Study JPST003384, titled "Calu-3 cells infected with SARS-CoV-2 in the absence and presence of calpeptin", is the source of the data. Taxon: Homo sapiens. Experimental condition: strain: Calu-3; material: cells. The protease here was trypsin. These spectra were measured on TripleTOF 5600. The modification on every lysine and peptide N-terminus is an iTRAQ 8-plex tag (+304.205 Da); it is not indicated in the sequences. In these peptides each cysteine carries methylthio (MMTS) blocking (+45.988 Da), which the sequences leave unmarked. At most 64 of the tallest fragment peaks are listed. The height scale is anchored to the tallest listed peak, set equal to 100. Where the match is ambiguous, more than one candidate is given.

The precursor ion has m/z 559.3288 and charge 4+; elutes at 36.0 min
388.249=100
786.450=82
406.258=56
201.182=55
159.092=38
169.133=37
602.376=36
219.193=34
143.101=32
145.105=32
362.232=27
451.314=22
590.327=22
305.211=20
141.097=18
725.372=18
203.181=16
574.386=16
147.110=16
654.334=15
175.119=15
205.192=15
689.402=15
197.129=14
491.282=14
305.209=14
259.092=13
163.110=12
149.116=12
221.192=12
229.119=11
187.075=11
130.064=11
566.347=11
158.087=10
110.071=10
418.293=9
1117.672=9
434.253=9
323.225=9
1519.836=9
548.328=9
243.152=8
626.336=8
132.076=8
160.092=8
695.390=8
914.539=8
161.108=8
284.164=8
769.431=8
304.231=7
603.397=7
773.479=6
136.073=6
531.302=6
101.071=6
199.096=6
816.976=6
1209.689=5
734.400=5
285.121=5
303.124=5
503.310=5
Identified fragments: y(1) (175.119), y(5) (590.327), y(6) (689.402), y(7) (786.450), y(11) (1519.836), y(12)^2 (816.976), b(1) (406.258), b(2) (503.310), b(3) (602.376), y(7)-NH3 (769.431), a(3) (574.386), int. DADK (734.400), imm Q (101.071), intact tag (305.211)
Candidate peptides: {"TPVIDADKPVSSQLR": 0.99}
Modified residues: only the fixed ones | Chemical formula: C84[13C]14H168N26[15N]2O30 | Precursor error: -1.4 ppm | Backbone bonds with an ion: 8 of 14 | Taxon: Homo sapiens | Measured neutral mass: 2233.286 Da | Order not fixed by the main ion series: D5-K8, S11-L14